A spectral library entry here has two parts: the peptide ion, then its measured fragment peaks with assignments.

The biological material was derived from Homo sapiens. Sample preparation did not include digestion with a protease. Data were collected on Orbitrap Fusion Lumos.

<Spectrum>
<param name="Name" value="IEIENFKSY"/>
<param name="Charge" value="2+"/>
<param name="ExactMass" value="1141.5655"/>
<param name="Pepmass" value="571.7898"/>
<masses>102.055 104.071 104.107 110.072 116.071 120.081 122.082 129.103 136.076 165.055 178.153 182.082 184.074 200.140 201.124 203.103 213.088 215.140 231.098 241.083 243.135 249.161 269.114 276.172 357.179 370.126 397.210 504.248 544.280 553.219 553.256 554.238 556.329 594.054 632.343 633.291 637.276 639.328 658.322 666.337 719.376 734.386 754.394 768.370 787.366 863.429 865.395 877.352 883.434 895.363 900.450 909.463 911.454 913.374 914.440 934.503 962.499 990.435 1008.446 1011.482 1026.455 1029.493 1143.449 1220.915</masses>
<heights>15 9 9 11 61 17 13 56 26 8 25 30 16 13 8 12 11 60 21 17 91 11 9 8 9 8 17 10 10 8 12 8 7 9 7 8 7 11 31 9 12 19 7 7 40 81 7 12 7 20 100 26 8 8 10 10 30 15 27 11 31 52 9 15</heights>
<label>"imm E" "" "" "" "" "imm F" "" "" "imm Y" "" "" "y1" "" "" "" "" "" "a2" "" "" "b2" "" "y2" "" "internal-IEN" "" "y3" "internal-IENF" "y4" "" "" "" "" "" "" "" "" "" "y5" "" "" "" "" "" "y6" "" "" "" "" "" "y7" "" "" "" "" "" "" "" "" "y8-H2O" "" "y8" "" ""</label>
</Spectrum>
How sure: 0.99

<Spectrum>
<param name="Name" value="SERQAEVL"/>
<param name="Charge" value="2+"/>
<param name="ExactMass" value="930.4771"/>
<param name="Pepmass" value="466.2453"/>
<masses>102.055 104.071 110.072 115.087 116.071 120.081 122.081 129.102 132.102 136.076 173.092 178.154 182.081 189.087 200.140 201.087 201.124 215.107 217.082 226.156 231.171 233.118 263.643 307.155 308.976 318.130 325.165 338.147 345.211 373.184 387.121 430.164 438.210 448.196 485.248 496.325 501.243 523.247 544.285 550.256 553.383 554.065 572.280 637.260 673.328 683.314 684.298 701.323 715.411 716.435 754.386 772.397 782.381 800.392</masses>
<heights>2 2 2 1 1 2 3 25 10 7 2 3 2 3 2 3 2 2 3 5 7 2 2 2 1 7 2 1 2 3 3 1 1 1 2 2 3 3 5 1 1 1 11 11 13 3 3 100 1 1 3 14 1 34</heights>
<label>"imm E" "" "" "" "" "" "" "" "y1" "" "internal-AE-CO" "" "" "a2" "" "internal-AE" "" "" "b2" "" "y2" "" "" "" "" "" "" "" "" "b3" "" "" "" "" "internal-ERQA" "" "b4" "" "a5" "" "" "" "b5" "" "a6" "b6-H2O" "b6-NH3" "b6" "y6" "" "" "a7" "b7-H2O" "b7"</label>
</Spectrum>
How sure: 0.99

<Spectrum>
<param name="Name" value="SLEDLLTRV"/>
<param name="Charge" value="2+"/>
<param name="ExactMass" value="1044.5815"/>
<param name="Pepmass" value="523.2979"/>
<masses>104.071 104.107 120.081 122.082 129.091 136.076 173.129 178.151 182.082 184.074 199.181 201.124 217.083 233.096 245.077 257.197 261.091 261.133 274.188 308.186 330.167 338.137 353.735 358.161 364.185 364.212 368.230 375.236 382.160 382.195 382.223 384.193 400.234 402.205 402.228 402.286 445.194 462.190 480.200 487.193 487.229 488.320 505.202 505.234 505.256 505.351 512.383 583.383 589.384 601.405 627.237 696.467 706.463 716.432 728.396 730.384 746.405 798.451 827.464 843.467 845.475 1028.616 1045.523 1045.586</masses>
<heights>4 3 1 9 2 2 50 12 2 13 1 26 2 3 2 4 3 2 3 2 2 13 3 2 2 2 2 11 2 4 21 4 6 6 2 2 5 20 53 2 2 22 3 9 2 2 2 2 2 21 1 1 5 43 4 3 2 2 8 6 100 7 16 2</heights>
<label>"" "" "" "" "" "" "a2" "" "" "" "" "b2" "internal-ED-CO" "" "internal-ED" "" "" "" "y2" "" "b3" "" "" "internal-LED" "" "" "" "y3" "" "" "" "" "" "" "" "" "b4" "" "" "" "" "y4" "" "" "" "" "" "" "" "y5" "" "" "" "y6" "" "" "" "" "y7-H2O" "" "y7" "" "" "prec"</label>
</Spectrum>
How sure: 0.99